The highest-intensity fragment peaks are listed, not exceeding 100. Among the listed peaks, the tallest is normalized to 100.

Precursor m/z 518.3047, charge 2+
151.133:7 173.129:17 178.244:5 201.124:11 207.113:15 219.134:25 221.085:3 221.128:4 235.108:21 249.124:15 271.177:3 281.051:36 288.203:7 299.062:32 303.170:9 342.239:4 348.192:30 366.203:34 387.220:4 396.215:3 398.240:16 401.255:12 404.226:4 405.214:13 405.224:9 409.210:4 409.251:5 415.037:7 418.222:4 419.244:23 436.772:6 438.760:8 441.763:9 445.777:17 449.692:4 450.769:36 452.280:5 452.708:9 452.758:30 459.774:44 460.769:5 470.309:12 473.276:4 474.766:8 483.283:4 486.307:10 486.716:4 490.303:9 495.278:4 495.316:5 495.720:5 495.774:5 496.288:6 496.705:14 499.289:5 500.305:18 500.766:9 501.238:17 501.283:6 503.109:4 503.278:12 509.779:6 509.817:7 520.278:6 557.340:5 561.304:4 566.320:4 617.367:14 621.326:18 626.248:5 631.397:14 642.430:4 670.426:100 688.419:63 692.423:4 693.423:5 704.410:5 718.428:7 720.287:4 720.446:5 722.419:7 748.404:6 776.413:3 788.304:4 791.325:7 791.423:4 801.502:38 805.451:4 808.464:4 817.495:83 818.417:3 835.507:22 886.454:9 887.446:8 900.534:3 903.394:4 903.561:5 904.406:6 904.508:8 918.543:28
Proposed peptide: YAIGLVMRL, secure
Mods: none | Elemental formula: C48H82N12O11S | Calculated mass: 1034.5947 Da | Explained intensity: 26% | Backbone bonds with an ion: 7 of 8 | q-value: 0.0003 | Protein: Very-long-chain (3R)-3-hydroxyacyl-CoA dehydratase 4 (HACD4, Q5VWC8) | Position in protein: 55-63 | Observed mass: 1034.595 Da | Stretches of unproven order: L5-V6
Fragment ions: y2 = 288.203, y3 = 419.244, y5 = 631.397, y6 = 688.419, y7 = 801.502, y7(2+) = 401.255, y8(2+) = 436.772, b2 = 235.108, b3 = 348.192, b4 = 405.214, b6 = 617.367, b7 = 748.404, b8 = 904.508, b8(2+) = 452.758, y2-17 = 271.177, y4-18 = 500.305, y4-17 = 501.283, a2 = 207.113, internal VMR = 387.220
Probable co-eluting peptide: SLLRSIFTV/2 at m/z 518.31, with b2 = 201.124, y2 = 219.134, y3 = 366.203, b4 = 470.309, b5 = 557.340, y5 = 566.320, b6 = 670.426, y6 = 722.419, b7 = 817.495, y7 = 835.507, b8 = 918.543

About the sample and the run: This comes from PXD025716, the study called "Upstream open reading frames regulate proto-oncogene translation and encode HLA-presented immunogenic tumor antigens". The sample was prepared from Homo sapiens. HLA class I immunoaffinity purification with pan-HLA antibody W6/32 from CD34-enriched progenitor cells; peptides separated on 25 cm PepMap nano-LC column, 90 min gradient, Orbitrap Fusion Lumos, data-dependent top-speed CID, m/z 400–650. Experimental condition: material: CD34-enriched hematopoietic progenitor cells from mobilized blood; clinical group: benign (no hematological malignancy); extract: HLA class I peptides (W6/32 immunoaffinity); method: nano-LC-MS/MS, Orbitrap Fusion Lumos, CID, positive. Enzyme: none (no digestion step). The fragments were produced by CID.